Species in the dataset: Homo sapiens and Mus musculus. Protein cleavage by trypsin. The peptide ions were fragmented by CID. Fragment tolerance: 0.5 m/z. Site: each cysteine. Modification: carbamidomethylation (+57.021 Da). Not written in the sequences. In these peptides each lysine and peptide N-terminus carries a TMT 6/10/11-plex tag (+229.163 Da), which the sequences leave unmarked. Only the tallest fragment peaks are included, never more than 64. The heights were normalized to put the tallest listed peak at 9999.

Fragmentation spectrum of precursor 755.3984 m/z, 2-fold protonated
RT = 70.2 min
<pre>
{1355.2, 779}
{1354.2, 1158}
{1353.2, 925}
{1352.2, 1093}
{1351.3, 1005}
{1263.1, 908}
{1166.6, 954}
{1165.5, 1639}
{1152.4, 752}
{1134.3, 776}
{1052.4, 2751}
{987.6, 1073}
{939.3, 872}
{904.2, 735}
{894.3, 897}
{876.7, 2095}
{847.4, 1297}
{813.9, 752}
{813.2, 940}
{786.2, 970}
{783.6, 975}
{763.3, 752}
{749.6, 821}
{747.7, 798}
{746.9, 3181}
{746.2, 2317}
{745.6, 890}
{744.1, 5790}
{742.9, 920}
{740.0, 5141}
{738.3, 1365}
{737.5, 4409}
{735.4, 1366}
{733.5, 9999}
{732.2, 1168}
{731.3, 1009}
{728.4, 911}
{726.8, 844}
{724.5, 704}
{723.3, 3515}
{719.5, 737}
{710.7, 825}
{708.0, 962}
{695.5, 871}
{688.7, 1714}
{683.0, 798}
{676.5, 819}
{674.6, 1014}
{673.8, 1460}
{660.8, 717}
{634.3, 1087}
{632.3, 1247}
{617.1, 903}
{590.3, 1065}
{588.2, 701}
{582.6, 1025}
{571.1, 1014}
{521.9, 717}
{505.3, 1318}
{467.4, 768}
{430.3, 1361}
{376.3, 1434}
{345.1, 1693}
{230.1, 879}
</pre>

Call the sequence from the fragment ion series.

Given a precursor m/z of 755.3984 and a charge of 2+, the neutral mass equals 1508.782 Da.

y ladder from the C-terminus, baseline water + proton = 19.018:
y1 376.3: +357.3 = K(+229.16)
y2 505.3: +129.0 = E
y3 634.3: +129.0 = E
y4 763.3: +129.0 = E
y5 894.3: +131.0 = M
y7 1052.4: +158.1 = perhaps A + S, or G + T (order unknown)
y8 1165.5: +113.1 = L/I
Going from the last y ion to the whole peptide (MH+): 344.3 = D with the terminal +229.16

Take a proton (1.007) as the start and read the b series from the N-terminus:
b1 345.1: +344.1 = D with the terminal +229.16
b 1134.3: +789.2 = unidentified residues
Remainder from the last b ion to MH+ minus water: 357.5 = K(+229.16)

What the steps support is DL<gap 158.1>MEEEK; they leave the rest open. Read L as L or I.

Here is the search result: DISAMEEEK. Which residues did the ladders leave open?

158.1 = SA (calculated 158.069)
The peptide's calculated mass is 1508.780 Da.

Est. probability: 99%
Peak assignments: 345.1: b1, 376.3: y1, 430.3: a2, 505.3: y2, 588.2: a4, 634.3: y3, 719.5: a5, 763.3: y4, 894.3: y5, 1052.4: y7, 1134.3: b8, 1165.5: y8, 1166.6: y8 isotope